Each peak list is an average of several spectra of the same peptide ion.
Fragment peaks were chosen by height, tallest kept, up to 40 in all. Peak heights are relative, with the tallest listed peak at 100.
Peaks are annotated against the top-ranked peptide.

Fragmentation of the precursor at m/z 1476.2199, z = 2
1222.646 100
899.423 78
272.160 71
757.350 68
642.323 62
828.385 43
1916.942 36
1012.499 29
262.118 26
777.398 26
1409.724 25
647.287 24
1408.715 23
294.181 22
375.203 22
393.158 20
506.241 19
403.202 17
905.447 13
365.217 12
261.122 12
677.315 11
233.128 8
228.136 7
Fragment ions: 294.181 (y2) | 365.217 (y3) | 642.323 (y6) | 757.350 (y7) | 828.385 (y8) | 899.423 (y9) | 1012.499 (y10) | 1222.646 (y12) | 1408.715 (y13) | 1916.942 (y17) | 272.160 (b3) | 403.202 (b4) | 647.287 (b6-H2O) | 375.203 (a4) | 233.128 (PY-CO internal) | 261.122 (PY internal) | 1409.724 (y13 isotope)
Best match: SALMFN(deam)LQEPYFTWPLIAADGGYAFK
Certainty: very likely, 85%
Modifications: deamidation on N6
Elemental formula: C142H199N29O38S
Theoretical neutral mass: 2950.4252 Da
Cleavages seen: 12 of 25
Protein's organism: Escherichia coli

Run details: Material from Escherichia coli was analysed. The fragmentation method was HCD.